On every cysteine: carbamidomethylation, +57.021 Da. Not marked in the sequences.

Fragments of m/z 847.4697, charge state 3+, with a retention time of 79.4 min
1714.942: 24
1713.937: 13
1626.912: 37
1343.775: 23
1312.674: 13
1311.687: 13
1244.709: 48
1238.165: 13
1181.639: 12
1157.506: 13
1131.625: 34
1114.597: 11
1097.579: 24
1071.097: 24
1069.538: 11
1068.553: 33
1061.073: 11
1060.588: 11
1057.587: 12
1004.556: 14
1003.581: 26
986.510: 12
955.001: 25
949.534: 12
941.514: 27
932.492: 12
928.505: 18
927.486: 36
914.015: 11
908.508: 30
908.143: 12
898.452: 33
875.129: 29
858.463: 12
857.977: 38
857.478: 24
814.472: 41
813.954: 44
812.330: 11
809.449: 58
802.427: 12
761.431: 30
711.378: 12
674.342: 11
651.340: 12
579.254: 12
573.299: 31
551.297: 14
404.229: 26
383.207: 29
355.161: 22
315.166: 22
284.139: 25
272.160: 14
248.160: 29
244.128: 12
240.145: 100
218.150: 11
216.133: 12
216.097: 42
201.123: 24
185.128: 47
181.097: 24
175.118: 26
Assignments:
218.150 y2
404.229 y3
551.297 y4
761.431 y6
1131.625 y9
1244.709 y10
1343.775 y11
1626.912 y13
813.954 y13 2+
1713.937 y14
857.478 y14 2+
914.015 y15 2+
949.534 y16 2+
1071.097 y19 2+
185.128 b2
272.160 b3
201.123 y2-NH3
1114.597 y9-NH3
809.449 b9-H2O
1060.588 b20-NH3 2+
244.128 int SGV
315.166 int SGVA
383.207 int PWV
857.977 y14 2+ isotope
1714.942 y14 isotope
Match: AISQSGVALSPWVIQKNPLFWAK (0.99)
Elemental formula: C121H186N30O30; Calculated monoisotopic mass: 2539.3951 Da; Bond coverage: 14 of 22; Organism: Homo sapiens; Order not fixed by the main ion series: A1-I2, S5-V7, P11-W12, Q15-N17, P18-L19, A22-K23

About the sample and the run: The origin of the sample is Homo sapiens. Sample details: material: urine; method: MStern blot, Q Exactive, 75 min gradient, DDA. The sample was digested using trypsin. The spectra were recorded with HCD fragmentation.